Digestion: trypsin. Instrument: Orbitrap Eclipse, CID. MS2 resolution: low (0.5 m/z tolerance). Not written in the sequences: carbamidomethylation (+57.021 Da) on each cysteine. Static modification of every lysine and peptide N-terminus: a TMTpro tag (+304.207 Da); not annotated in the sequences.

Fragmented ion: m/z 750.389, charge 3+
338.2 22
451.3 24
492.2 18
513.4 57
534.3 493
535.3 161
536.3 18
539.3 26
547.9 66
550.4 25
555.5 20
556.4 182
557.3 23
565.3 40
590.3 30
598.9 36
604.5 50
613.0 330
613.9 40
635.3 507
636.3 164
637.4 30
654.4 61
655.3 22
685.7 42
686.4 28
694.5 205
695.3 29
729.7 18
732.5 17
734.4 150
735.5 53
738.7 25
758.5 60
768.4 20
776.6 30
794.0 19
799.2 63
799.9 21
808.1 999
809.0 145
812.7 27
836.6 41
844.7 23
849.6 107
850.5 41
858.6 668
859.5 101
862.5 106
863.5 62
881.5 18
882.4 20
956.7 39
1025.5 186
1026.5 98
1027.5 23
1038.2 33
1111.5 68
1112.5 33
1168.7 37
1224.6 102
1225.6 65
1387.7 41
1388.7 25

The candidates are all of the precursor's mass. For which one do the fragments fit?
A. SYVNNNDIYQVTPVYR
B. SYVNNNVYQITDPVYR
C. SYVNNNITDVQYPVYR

A; SYVNNNDIYQVTPVYR.

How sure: high
Ions assigned:
808.1 b11++
858.6 b12++
635.3 y5
534.3 y4
613.0 b8++
694.5 b9++
1025.5 y8
556.4 b7++
535.3 y4 iso1
734.4 y6
849.6 b12-H2O++
862.5 y7
1224.6 b8
1026.5 y8 iso1
1111.5 b7
1225.6 b8 iso1
863.5 y7 iso1
654.4 b3
758.5 b10++
513.4 y8++
735.5 y6 iso1
1387.7 b9
956.7 b14++
1112.5 b7 iso1
1038.2 b15++
1388.7 b9 iso1
655.3 b3 iso1
338.2 y2
882.4 b5
768.4 b4